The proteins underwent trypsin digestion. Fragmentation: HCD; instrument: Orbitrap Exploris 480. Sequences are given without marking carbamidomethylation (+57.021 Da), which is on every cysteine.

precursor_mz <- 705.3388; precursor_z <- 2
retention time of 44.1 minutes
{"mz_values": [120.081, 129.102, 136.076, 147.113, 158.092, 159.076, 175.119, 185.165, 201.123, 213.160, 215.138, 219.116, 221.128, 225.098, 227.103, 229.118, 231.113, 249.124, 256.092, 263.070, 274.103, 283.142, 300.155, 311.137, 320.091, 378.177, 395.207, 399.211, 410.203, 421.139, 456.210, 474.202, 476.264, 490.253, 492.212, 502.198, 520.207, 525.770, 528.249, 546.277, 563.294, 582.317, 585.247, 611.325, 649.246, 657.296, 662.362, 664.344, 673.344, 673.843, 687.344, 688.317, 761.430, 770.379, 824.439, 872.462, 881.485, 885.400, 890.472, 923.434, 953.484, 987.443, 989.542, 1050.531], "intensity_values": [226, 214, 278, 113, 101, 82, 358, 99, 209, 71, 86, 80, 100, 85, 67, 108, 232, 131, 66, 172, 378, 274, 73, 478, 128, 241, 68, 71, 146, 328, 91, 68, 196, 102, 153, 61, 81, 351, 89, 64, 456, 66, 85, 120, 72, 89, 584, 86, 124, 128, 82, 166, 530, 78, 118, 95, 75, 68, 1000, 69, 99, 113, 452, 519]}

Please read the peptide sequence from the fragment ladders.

The precursor at m/z 705.3388, charge 2+, has a neutral mass of 1408.663 Da.

From the C-terminus, the y series, with water plus one proton (19.018) as its origin:
y1 175.119: +156.101 = R
y 476.264: +301.145 = a gap of unknown composition
y 563.294: +87.030 = S
y 662.362: +99.068 = V
y 761.430: +99.068 = V
y 890.472: +129.042 = E
y 989.542: +99.070 = V
Going from the last y ion to the whole peptide (MH+): 420.13 = a gap of unknown composition

Starting from a proton (1.007), the b series reads from the N-terminus:
b2 159.076: +158.069 = possibly A + S, or G + T (order not shown)
b3 274.103: +115.027 = D
b4 421.139: +147.036 = M(+15.99)
b5 520.207: +99.068 = V
b6 649.246: +129.039 = E

The steps fix {158.069}DM(ox)VEVVS{301.145}R, where a mass stands for residues that they leave open.

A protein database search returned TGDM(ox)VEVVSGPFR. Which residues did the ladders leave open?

158.069 = TG (calculated 158.069)
301.145 = GPF (calculated 301.143)
Peptide mass: 1408.666 Da (calculated).

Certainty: high
Interpreted peaks: 120.081: F immonium; 158.092: y(1)-NH3; 159.076: b(2); 175.119: y(1); 201.123: int(VE-CO); 229.118: int(VE); 256.092: b(3)-H2O; 263.070: int(DM(ox)); 274.103: b(3); 320.091: int(GDM(ox)); 421.139: b(4); 456.210: b(5)-CH4SO; 476.264: y(4); 492.212: a(5); 502.198: b(5)-H2O; 520.207: b(5); 563.294: y(5); 649.246: b(6); 662.362: y(6); 673.344: precursor-CH4SO++; 673.843: precursor-CH4SO++ 13C; 761.430: y(7); 872.462: y(8)-H2O; 890.472: y(8); 989.542: y(9)